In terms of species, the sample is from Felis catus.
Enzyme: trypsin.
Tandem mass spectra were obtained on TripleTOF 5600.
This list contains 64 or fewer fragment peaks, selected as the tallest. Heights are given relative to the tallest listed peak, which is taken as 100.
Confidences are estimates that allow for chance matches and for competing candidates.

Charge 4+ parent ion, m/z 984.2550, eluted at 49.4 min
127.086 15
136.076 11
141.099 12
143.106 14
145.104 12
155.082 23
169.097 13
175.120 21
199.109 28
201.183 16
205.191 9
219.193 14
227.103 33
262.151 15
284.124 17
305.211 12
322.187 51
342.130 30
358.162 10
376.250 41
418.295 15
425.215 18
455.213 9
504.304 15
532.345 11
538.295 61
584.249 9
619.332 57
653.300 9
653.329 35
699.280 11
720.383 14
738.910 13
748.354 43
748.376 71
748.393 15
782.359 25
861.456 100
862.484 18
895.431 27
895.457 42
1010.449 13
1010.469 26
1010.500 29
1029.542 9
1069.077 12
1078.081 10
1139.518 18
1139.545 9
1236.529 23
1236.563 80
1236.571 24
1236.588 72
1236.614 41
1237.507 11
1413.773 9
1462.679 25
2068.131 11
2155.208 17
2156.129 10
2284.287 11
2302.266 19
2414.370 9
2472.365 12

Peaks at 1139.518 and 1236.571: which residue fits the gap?
The gap amounts to 97.053; the matching residue is proline (P) at residue mass 97.053.

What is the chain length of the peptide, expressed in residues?
The peptide is 33 residues long.

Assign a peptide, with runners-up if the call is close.
(+304.21)-AQDEIPALSVSRPQTGLSFLGPEPEDLEDLYSR
Estimated confidence: 99%

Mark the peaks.
175.120 = y1; 262.151 = y2; 425.215 = y3; 538.295 = y4; 653.329 = y5; 782.359 = y6; 895.457 = y7; 1010.469 = y8; 1139.518 = y9; 1236.571 = y10; 1462.679 = y12; 376.250 = b1; 504.304 = b2; 619.332 = b3; 748.376 = b4; 861.456 = b5; 1029.542 = b7; 2068.131 = b17; 2155.208 = b18; 1078.081 = b18²⁺; 2302.266 = b19; 2472.365 = b21; 1069.077 = b18-H2O²⁺; 720.383 = a4; 127.086 = int GP-CO; 155.082 = int GP; 169.097 = int PA; 199.109 = int PE-CO; 227.103 = int PE; 284.124 = int GPE; 342.130 = int PED; 358.162 = int DEI; 455.213 = int DEIP; 699.280 = int PEDLED; 136.076 = Imm-Y; 305.211 = tag ion

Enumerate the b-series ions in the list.
b1, b2, b3, b4, b5, b7, b17, b18, b19 and b21.